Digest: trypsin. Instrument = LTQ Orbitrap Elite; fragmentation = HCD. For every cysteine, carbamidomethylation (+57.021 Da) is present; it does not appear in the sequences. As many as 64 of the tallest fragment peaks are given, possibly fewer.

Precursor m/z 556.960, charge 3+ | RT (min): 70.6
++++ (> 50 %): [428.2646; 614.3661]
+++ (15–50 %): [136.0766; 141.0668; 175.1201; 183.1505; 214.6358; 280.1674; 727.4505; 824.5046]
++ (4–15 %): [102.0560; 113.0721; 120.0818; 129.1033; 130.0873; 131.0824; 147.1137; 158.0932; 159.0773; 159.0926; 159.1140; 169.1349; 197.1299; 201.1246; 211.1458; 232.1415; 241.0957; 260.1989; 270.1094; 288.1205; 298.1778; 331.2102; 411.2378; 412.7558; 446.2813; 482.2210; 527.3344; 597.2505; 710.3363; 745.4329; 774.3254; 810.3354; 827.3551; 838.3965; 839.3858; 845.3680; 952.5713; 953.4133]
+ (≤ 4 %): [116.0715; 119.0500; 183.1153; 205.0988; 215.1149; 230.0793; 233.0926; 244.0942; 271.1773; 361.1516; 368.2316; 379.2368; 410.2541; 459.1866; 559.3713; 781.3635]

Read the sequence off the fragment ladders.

The precursor appears at m/z 556.960 with charge 3+; its neutral mass is 1667.858 Da.

y series, read from the C-terminus, beginning at water plus a proton (19.018):
y1 175.1201: +156.1023 = R
y2 232.1415: +57.0214 = G
y3 331.2102: +99.0687 = V
y4 428.2646: +97.0544 = P
y5 527.3344: +99.0698 = V
y6 614.3661: +87.0317 = S
y7 727.4505: +113.0844 = L/I
y8 824.5046: +97.0541 = P
y(n) 952.5713: +128.0667 = perhaps Q, or A + G (order unknown)
From the last y ion to the whole peptide (MH+): 716.29 = a gap, left open

b series, N-terminal residue first, counted from a proton (1.007):
b2 159.0773: +158.0700 = perhaps A + S, or G + T (order unknown)
b3 288.1205: +129.0432 = E
b(n) 774.3254: +486.2049 = a gap, left open
b(n) 845.3680: +71.0426 = A

The complement of y 952.5713 lies 429.18 from b 288.1205: a gap, left open
The complement of y 952.5713 lies 57.02 from b 774.3254: G

So far the sequence reads <gap 158.0700>E<gap 429.18>GAPLSVPVGR, with masses in place of the unread parts. L = Leu or Ile.

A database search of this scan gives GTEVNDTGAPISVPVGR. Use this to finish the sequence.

GT accounts for the 158.0700 gap (calc. 158.069).
VNDT accounts for the 429.18 gap (calc. 429.186).
Whole peptide: calculated 1667.848 Da, measured 1667.858.

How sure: 99%
Annotation: y1 +R at 175.1201, y2 +G at 232.1415, y3 +V at 331.2102, y4 +P at 428.2646, y4^2 at 214.6358, y5 +V at 527.3344, y6 +S at 614.3661, y7 +I at 727.4505, y8 +P at 824.5046, y8^2 at 412.7558, y10 +GA at 952.5713, b2 +GT at 159.0773, b3 +E at 288.1205, b8 at 774.3254, b9 +A at 845.3680, y1-NH3 at 158.0932, y2-NH3 at 215.1149, y4-H2O at 410.2541, y4-NH3 at 411.2378, b2-H2O at 141.0668, b3-H2O at 270.1094, b9-H2O at 827.3551, a2 at 131.0824, int. VP-CO at 169.1349, int. IS-H2O at 183.1153, int. PI-CO at 183.1505, int. VP at 197.1299, int. IS at 201.1246, int. PI at 211.1458, int. ND at 230.0793, int. PIS-H2O at 280.1674, int. PIS at 298.1778, E immonium at 102.0560